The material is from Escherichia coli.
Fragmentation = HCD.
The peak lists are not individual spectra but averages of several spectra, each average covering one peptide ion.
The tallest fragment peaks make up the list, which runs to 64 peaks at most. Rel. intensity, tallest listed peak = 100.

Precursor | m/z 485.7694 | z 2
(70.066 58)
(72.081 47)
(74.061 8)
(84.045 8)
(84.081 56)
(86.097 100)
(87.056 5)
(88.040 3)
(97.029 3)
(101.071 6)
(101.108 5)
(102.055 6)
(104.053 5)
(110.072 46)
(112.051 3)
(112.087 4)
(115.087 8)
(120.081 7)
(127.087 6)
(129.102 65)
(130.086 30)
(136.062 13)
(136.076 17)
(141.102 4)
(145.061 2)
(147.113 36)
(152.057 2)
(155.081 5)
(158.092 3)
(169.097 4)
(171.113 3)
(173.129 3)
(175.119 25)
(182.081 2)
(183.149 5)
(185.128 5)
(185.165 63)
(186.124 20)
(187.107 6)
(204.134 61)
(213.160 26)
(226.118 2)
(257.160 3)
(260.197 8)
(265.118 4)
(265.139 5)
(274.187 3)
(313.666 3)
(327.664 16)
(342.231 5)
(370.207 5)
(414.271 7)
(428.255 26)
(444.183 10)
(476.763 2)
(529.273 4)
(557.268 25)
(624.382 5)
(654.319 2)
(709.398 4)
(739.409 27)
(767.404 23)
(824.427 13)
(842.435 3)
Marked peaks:
* 70.066 = immonium P
* 84.081 = immonium K-17
* 86.097 = immonium L/I
* 88.040 = a1
* 101.108 = immonium K
* 112.087 = immonium R-17
* 129.102 = y1-18
* 130.086 = y1-17
* 145.061 = a2
* 147.113 = y1
* 171.113 = IG internal
* 186.124 = y2-18
* 187.107 = y2-17
* 204.134 = y2
* 327.664 = b6(2+)
* 342.231 = y6(2+)
* 414.271 = y4
* 428.255 = y8(2+)
* 444.183 = b4
* 476.763 = prec-18(2+)
* 529.273 = a5
* 557.268 = b5
* 654.319 = b6
* 739.409 = a7
* 767.404 = b7
* 824.427 = b8
Sequence: DGDRLPIGK
Chance of being right: 99%
Other possibilities: none
Modified residues: none
Molecular formula: C41H71N13O14
Calculated mass: 969.5243 Da
Explained intensity: 62%
Cleavages seen: 7 of 8
From protein: 5-oxoprolinase subunit C (pxpC, P75745)
Protein positions: 146-154